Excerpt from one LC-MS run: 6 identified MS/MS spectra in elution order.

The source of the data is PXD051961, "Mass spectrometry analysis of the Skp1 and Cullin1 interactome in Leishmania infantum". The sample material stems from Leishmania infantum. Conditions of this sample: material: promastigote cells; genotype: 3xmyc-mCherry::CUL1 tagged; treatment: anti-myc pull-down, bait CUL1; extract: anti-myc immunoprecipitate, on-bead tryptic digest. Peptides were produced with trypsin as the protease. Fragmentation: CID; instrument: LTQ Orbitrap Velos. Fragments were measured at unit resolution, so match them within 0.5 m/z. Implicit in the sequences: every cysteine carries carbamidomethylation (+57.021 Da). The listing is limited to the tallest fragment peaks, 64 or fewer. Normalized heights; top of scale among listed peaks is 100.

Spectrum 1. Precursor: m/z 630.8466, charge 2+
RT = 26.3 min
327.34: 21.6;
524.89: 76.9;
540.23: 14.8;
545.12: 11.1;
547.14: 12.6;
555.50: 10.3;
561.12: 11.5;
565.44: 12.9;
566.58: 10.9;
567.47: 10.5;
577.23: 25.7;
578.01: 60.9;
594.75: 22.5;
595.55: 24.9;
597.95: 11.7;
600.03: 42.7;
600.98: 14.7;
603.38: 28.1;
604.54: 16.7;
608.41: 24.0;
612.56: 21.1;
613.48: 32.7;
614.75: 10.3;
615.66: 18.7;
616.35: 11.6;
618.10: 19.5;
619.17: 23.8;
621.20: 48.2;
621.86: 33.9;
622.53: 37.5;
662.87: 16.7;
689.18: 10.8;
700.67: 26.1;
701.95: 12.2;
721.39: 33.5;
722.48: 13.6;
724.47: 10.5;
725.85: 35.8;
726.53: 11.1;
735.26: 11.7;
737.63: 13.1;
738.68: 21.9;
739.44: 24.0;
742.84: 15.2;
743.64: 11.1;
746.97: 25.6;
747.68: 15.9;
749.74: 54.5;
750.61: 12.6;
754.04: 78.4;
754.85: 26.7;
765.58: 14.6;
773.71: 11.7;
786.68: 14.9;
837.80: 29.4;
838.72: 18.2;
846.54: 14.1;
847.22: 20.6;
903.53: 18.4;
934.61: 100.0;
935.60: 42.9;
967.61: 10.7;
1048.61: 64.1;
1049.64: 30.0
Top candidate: VLNPIAIDDYK
Conf.: 98%
Theoretical neutral mass: 1259.6762 Da
Taxon: Leishmania infantum
Peaks accounted for:
327.34: 21.6 [b3];
524.89: 76.9 [y9^2];
540.23: 14.8 [y4];
545.12: 11.1 [?];
547.14: 12.6 [?];
555.50: 10.3 [?];
561.12: 11.5 [?];
565.44: 12.9 [?];
566.58: 10.9 [?];
567.47: 10.5 [?];
577.23: 25.7 [?];
578.01: 60.9 [?];
594.75: 22.5 [?];
595.55: 24.9 [?];
597.95: 11.7 [?];
600.03: 42.7 [?];
600.98: 14.7 [?];
603.38: 28.1 [?];
604.54: 16.7 [?];
608.41: 24.0 [b6];
612.56: 21.1 [?];
613.48: 32.7 [?];
614.75: 10.3 [?];
615.66: 18.7 [?];
616.35: 11.6 [?];
618.10: 19.5 [?];
619.17: 23.8 [?];
621.20: 48.2 [?];
621.86: 33.9 [precursor-18^2];
622.53: 37.5 [?];
662.87: 16.7 [?];
689.18: 10.8 [?];
700.67: 26.1 [?];
701.95: 12.2 [?];
721.39: 33.5 [b7];
722.48: 13.6 [b7 iso1];
724.47: 10.5 [y6];
725.85: 35.8 [?];
726.53: 11.1 [?];
735.26: 11.7 [?];
737.63: 13.1 [?];
738.68: 21.9 [?];
739.44: 24.0 [?];
742.84: 15.2 [?];
743.64: 11.1 [?];
746.97: 25.6 [?];
747.68: 15.9 [?];
749.74: 54.5 [?];
750.61: 12.6 [?];
754.04: 78.4 [?];
754.85: 26.7 [?];
765.58: 14.6 [?];
773.71: 11.7 [?];
786.68: 14.9 [?];
837.80: 29.4 [?];
838.72: 18.2 [?];
846.54: 14.1 [?];
847.22: 20.6 [?];
903.53: 18.4 [?];
934.61: 100.0 [y8];
935.60: 42.9 [y8 iso1];
967.61: 10.7 [?];
1048.61: 64.1 [y9];
1049.64: 30.0 [y9 iso1]

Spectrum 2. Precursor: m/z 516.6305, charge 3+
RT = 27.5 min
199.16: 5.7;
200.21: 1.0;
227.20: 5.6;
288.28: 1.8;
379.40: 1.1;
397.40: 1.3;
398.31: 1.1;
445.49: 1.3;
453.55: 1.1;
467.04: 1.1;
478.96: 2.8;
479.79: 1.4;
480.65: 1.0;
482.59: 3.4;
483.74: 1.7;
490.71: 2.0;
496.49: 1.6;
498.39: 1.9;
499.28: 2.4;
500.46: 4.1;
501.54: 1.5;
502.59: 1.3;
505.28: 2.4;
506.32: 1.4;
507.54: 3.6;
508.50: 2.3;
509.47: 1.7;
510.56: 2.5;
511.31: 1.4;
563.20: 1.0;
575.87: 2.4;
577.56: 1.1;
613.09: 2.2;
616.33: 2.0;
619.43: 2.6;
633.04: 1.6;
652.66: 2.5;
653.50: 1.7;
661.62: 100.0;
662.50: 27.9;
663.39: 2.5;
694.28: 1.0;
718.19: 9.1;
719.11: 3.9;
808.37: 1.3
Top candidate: LLGNGHIQVPCIVK
Conf.: 90%
Theoretical neutral mass: 1546.8654 Da
Taxon: Leishmania infantum
Peaks accounted for:
199.16: 5.7 [a2];
200.21: 1.0 [?];
227.20: 5.6 [b2];
288.28: 1.8 [?];
379.40: 1.1 [?];
397.40: 1.3 [?];
398.31: 1.1 [?];
445.49: 1.3 [?];
453.55: 1.1 [?];
467.04: 1.1 [?];
478.96: 2.8 [?];
479.79: 1.4 [?];
480.65: 1.0 [?];
482.59: 3.4 [?];
483.74: 1.7 [?];
490.71: 2.0 [?];
496.49: 1.6 [?];
498.39: 1.9 [?];
499.28: 2.4 [?];
500.46: 4.1 [?];
501.54: 1.5 [?];
502.59: 1.3 [?];
505.28: 2.4 [?];
506.32: 1.4 [?];
507.54: 3.6 [?];
508.50: 2.3 [?];
509.47: 1.7 [?];
510.56: 2.5 [?];
511.31: 1.4 [?];
563.20: 1.0 [?];
575.87: 2.4 [y10^2];
577.56: 1.1 [?];
613.09: 2.2 [?];
616.33: 2.0 [y5];
619.43: 2.6 [?];
633.04: 1.6 [?];
652.66: 2.5 [?];
653.50: 1.7 [?];
661.62: 100.0 [y12^2];
662.50: 27.9 [?];
663.39: 2.5 [?];
694.28: 1.0 [?];
718.19: 9.1 [y13^2];
719.11: 3.9 [?];
808.37: 1.3 [?]

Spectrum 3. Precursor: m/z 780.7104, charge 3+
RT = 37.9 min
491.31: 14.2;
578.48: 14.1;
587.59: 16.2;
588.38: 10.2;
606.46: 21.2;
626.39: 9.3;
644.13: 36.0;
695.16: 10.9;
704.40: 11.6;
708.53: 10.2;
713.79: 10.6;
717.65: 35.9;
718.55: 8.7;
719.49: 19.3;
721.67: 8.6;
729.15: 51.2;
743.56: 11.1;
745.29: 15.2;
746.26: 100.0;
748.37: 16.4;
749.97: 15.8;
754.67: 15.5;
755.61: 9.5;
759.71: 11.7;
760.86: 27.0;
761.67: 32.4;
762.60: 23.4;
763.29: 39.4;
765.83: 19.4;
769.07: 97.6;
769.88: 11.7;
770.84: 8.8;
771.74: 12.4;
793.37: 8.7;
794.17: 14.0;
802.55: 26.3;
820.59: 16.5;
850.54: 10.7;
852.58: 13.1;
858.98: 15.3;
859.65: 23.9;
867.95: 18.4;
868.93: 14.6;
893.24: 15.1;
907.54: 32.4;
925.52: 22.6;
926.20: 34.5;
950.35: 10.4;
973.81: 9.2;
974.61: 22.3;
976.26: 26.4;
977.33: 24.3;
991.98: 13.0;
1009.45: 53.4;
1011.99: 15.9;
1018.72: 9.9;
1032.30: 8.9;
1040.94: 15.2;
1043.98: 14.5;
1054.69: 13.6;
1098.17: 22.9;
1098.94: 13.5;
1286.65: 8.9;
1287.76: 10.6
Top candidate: KDALSDEEVDALFSTLDTENK
Conf.: 99%
Theoretical neutral mass: 2339.1016 Da
Taxon: Leishmania infantum
Peaks accounted for:
491.31: 14.2 [y4];
578.48: 14.1 [?];
587.59: 16.2 [b11^2];
588.38: 10.2 [?];
606.46: 21.2 [y5];
626.39: 9.3 [?];
644.13: 36.0 [b12^2];
695.16: 10.9 [?];
704.40: 11.6 [?];
708.53: 10.2 [?];
713.79: 10.6 [?];
717.65: 35.9 [b13^2];
718.55: 8.7 [?];
719.49: 19.3 [y6];
721.67: 8.6 [?];
729.15: 51.2 [?];
743.56: 11.1 [?];
745.29: 15.2 [?];
746.26: 100.0 [?];
748.37: 16.4 [?];
749.97: 15.8 [?];
754.67: 15.5 [?];
755.61: 9.5 [?];
759.71: 11.7 [?];
760.86: 27.0 [?];
761.67: 32.4 [?];
762.60: 23.4 [?];
763.29: 39.4 [?];
765.83: 19.4 [?];
769.07: 97.6 [?];
769.88: 11.7 [?];
770.84: 8.8 [?];
771.74: 12.4 [?];
793.37: 8.7 [?];
794.17: 14.0 [?];
802.55: 26.3 [y7-18 or b15-18^2];
820.59: 16.5 [y7];
850.54: 10.7 [?];
852.58: 13.1 [?];
858.98: 15.3 [?];
859.65: 23.9 [?];
867.95: 18.4 [b16^2];
868.93: 14.6 [?];
893.24: 15.1 [?];
907.54: 32.4 [y8];
925.52: 22.6 [b17^2];
926.20: 34.5 [?];
950.35: 10.4 [?];
973.81: 9.2 [?];
974.61: 22.3 [?];
976.26: 26.4 [b18^2];
977.33: 24.3 [?];
991.98: 13.0 [?];
1009.45: 53.4 [?];
1011.99: 15.9 [?];
1018.72: 9.9 [?];
1032.30: 8.9 [?];
1040.94: 15.2 [?];
1043.98: 14.5 [?];
1054.69: 13.6 [y9];
1098.17: 22.9 [?];
1098.94: 13.5 [?];
1286.65: 8.9 [b12];
1287.76: 10.6 [?]

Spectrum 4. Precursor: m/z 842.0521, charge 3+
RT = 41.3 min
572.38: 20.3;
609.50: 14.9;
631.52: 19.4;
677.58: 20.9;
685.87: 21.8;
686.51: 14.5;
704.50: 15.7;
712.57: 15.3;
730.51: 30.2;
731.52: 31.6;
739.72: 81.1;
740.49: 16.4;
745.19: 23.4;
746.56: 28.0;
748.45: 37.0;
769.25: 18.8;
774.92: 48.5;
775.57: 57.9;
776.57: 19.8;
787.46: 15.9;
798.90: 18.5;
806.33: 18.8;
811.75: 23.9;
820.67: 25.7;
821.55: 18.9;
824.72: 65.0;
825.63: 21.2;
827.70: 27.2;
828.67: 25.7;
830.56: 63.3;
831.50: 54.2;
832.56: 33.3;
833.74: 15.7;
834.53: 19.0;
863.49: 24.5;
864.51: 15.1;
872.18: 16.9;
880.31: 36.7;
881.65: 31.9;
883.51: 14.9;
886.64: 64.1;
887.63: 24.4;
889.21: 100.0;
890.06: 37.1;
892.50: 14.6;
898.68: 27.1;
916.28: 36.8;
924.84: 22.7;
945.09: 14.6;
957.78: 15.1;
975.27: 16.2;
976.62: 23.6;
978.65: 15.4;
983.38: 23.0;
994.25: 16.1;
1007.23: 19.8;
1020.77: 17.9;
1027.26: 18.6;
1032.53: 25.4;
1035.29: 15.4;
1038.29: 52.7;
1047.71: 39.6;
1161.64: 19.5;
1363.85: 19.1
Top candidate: ADFETLADLANSDFQGYNTFER
Conf.: 90%
Theoretical neutral mass: 2523.1190 Da
Taxon: Leishmania infantum
Peaks accounted for:
572.38: 20.3 [?];
609.50: 14.9 [?];
631.52: 19.4 [?];
677.58: 20.9 [b6];
685.87: 21.8 [?];
686.51: 14.5 [?];
704.50: 15.7 [?];
712.57: 15.3 [?];
730.51: 30.2 [b7-18 or y12-18^2];
731.52: 31.6 [?];
739.72: 81.1 [y12^2];
740.49: 16.4 [?];
745.19: 23.4 [?];
746.56: 28.0 [?];
748.45: 37.0 [b7];
769.25: 18.8 [?];
774.92: 48.5 [y13^2];
775.57: 57.9 [?];
776.57: 19.8 [?];
787.46: 15.9 [?];
798.90: 18.5 [?];
806.33: 18.8 [?];
811.75: 23.9 [?];
820.67: 25.7 [?];
821.55: 18.9 [?];
824.72: 65.0 [?];
825.63: 21.2 [?];
827.70: 27.2 [?];
828.67: 25.7 [?];
830.56: 63.3 [?];
831.50: 54.2 [?];
832.56: 33.3 [?];
833.74: 15.7 [?];
834.53: 19.0 [?];
863.49: 24.5 [b8];
864.51: 15.1 [b8 iso1];
872.18: 16.9 [?];
880.31: 36.7 [?];
881.65: 31.9 [?];
883.51: 14.9 [?];
886.64: 64.1 [y7];
887.63: 24.4 [y7 iso1];
889.21: 100.0 [y15^2];
890.06: 37.1 [?];
892.50: 14.6 [?];
898.68: 27.1 [?];
916.28: 36.8 [?];
924.84: 22.7 [y16^2];
945.09: 14.6 [?];
957.78: 15.1 [?];
975.27: 16.2 [?];
976.62: 23.6 [b9];
978.65: 15.4 [?];
983.38: 23.0 [?];
994.25: 16.1 [?];
1007.23: 19.8 [?];
1020.77: 17.9 [?];
1027.26: 18.6 [?];
1032.53: 25.4 [?];
1035.29: 15.4 [?];
1038.29: 52.7 [?];
1047.71: 39.6 [b10];
1161.64: 19.5 [y9 or b11];
1363.85: 19.1 [y11 or b13]

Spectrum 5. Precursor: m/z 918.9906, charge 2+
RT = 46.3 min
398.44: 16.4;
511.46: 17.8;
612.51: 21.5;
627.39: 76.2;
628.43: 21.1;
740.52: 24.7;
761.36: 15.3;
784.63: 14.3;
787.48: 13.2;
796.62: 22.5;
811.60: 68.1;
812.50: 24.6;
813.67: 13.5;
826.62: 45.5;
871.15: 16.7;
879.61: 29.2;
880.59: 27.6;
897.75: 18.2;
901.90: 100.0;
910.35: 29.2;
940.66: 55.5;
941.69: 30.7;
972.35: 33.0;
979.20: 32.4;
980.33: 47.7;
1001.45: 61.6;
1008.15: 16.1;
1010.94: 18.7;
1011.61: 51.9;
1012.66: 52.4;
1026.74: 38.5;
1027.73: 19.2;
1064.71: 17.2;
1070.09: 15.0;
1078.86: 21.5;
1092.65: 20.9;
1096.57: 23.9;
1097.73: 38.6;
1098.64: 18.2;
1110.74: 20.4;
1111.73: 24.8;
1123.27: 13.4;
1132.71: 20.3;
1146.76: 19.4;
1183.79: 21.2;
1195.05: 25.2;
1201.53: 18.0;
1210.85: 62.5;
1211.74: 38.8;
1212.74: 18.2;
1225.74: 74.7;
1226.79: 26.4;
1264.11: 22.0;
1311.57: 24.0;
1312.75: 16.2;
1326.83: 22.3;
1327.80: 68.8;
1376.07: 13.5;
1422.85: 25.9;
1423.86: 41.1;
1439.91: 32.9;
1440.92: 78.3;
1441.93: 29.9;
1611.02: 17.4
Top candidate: NIAVLTDVAEALTESYK
Conf.: 90%
Theoretical neutral mass: 1835.9517 Da
Taxon: Leishmania infantum
Peaks accounted for:
398.44: 16.4 [b4];
511.46: 17.8 [b5];
612.51: 21.5 [b6];
627.39: 76.2 [y5];
628.43: 21.1 [y5 iso1];
740.52: 24.7 [y6];
761.36: 15.3 [?];
784.63: 14.3 [?];
787.48: 13.2 [?];
796.62: 22.5 [?];
811.60: 68.1 [y7];
812.50: 24.6 [y7 iso1];
813.67: 13.5 [?];
826.62: 45.5 [b8];
871.15: 16.7 [?];
879.61: 29.2 [b9-18];
880.59: 27.6 [?];
897.75: 18.2 [b9];
901.90: 100.0 [?];
910.35: 29.2 [precursor-18^2];
940.66: 55.5 [y8];
941.69: 30.7 [y8 iso1];
972.35: 33.0 [?];
979.20: 32.4 [?];
980.33: 47.7 [?];
1001.45: 61.6 [?];
1008.15: 16.1 [?];
1010.94: 18.7 [?];
1011.61: 51.9 [y9];
1012.66: 52.4 [?];
1026.74: 38.5 [b10];
1027.73: 19.2 [b10 iso1];
1064.71: 17.2 [?];
1070.09: 15.0 [?];
1078.86: 21.5 [?];
1092.65: 20.9 [?];
1096.57: 23.9 [?];
1097.73: 38.6 [b11];
1098.64: 18.2 [b11 iso1];
1110.74: 20.4 [y10];
1111.73: 24.8 [?];
1123.27: 13.4 [?];
1132.71: 20.3 [?];
1146.76: 19.4 [?];
1183.79: 21.2 [?];
1195.05: 25.2 [?];
1201.53: 18.0 [?];
1210.85: 62.5 [b12];
1211.74: 38.8 [b12 iso1];
1212.74: 18.2 [?];
1225.74: 74.7 [y11];
1226.79: 26.4 [y11 iso1];
1264.11: 22.0 [?];
1311.57: 24.0 [?];
1312.75: 16.2 [?];
1326.83: 22.3 [y12];
1327.80: 68.8 [?];
1376.07: 13.5 [?];
1422.85: 25.9 [b14-18 or y13-17];
1423.86: 41.1 [b14-17];
1439.91: 32.9 [y13];
1440.92: 78.3 [b14];
1441.93: 29.9 [b14 iso1];
1611.02: 17.4 [?]

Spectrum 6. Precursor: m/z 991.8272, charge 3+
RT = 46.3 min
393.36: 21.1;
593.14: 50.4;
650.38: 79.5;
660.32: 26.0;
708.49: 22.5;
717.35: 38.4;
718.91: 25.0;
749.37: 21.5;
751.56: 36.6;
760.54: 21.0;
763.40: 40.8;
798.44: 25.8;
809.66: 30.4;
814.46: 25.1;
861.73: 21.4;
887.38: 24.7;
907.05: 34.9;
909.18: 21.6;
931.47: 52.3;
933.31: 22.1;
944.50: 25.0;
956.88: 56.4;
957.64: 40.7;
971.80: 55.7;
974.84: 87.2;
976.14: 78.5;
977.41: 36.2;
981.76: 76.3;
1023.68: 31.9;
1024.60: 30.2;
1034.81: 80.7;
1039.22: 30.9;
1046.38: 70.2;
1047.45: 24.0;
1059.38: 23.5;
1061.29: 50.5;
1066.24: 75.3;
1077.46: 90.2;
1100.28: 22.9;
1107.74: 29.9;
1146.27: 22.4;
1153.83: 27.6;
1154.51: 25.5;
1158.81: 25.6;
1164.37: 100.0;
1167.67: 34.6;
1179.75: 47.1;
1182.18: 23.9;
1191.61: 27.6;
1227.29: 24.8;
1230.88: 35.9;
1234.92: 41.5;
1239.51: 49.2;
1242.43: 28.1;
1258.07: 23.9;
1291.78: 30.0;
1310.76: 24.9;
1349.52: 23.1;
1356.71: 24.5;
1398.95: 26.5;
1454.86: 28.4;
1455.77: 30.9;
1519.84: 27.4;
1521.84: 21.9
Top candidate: EALQAFSDGFTSTVSGPVGVFLIGSDDEK
Conf.: 90%
Theoretical neutral mass: 2972.4291 Da
Taxon: Leishmania infantum
Peaks accounted for:
393.36: 21.1 [?];
593.14: 50.4 [y5];
650.38: 79.5 [y6];
660.32: 26.0 [b6];
708.49: 22.5 [?];
717.35: 38.4 [y14^2];
718.91: 25.0 [b14-18^2];
749.37: 21.5 [?];
751.56: 36.6 [?];
760.54: 21.0 [y15^2];
763.40: 40.8 [y7];
798.44: 25.8 [?];
809.66: 30.4 [?];
814.46: 25.1 [?];
861.73: 21.4 [?];
887.38: 24.7 [?];
907.05: 34.9 [?];
909.18: 21.6 [?];
931.47: 52.3 [?];
933.31: 22.1 [?];
944.50: 25.0 [?];
956.88: 56.4 [?];
957.64: 40.7 [?];
971.80: 55.7 [?];
974.84: 87.2 [?];
976.14: 78.5 [b20^2];
977.41: 36.2 [?];
981.76: 76.3 [?];
1023.68: 31.9 [y9];
1024.60: 30.2 [?];
1034.81: 80.7 [?];
1039.22: 30.9 [?];
1046.38: 70.2 [?];
1047.45: 24.0 [?];
1059.38: 23.5 [?];
1061.29: 50.5 [?];
1066.24: 75.3 [?];
1077.46: 90.2 [?];
1100.28: 22.9 [?];
1107.74: 29.9 [?];
1146.27: 22.4 [?];
1153.83: 27.6 [b23-18^2];
1154.51: 25.5 [?];
1158.81: 25.6 [?];
1164.37: 100.0 [?];
1167.67: 34.6 [b11];
1179.75: 47.1 [y11];
1182.18: 23.9 [b24-18^2];
1191.61: 27.6 [?];
1227.29: 24.8 [?];
1230.88: 35.9 [?];
1234.92: 41.5 [b25^2];
1239.51: 49.2 [?];
1242.43: 28.1 [?];
1258.07: 23.9 [?];
1291.78: 30.0 [?];
1310.76: 24.9 [?];
1349.52: 23.1 [?];
1356.71: 24.5 [?];
1398.95: 26.5 [?];
1454.86: 28.4 [b14];
1455.77: 30.9 [b14 iso1];
1519.84: 27.4 [y15];
1521.84: 21.9 [?]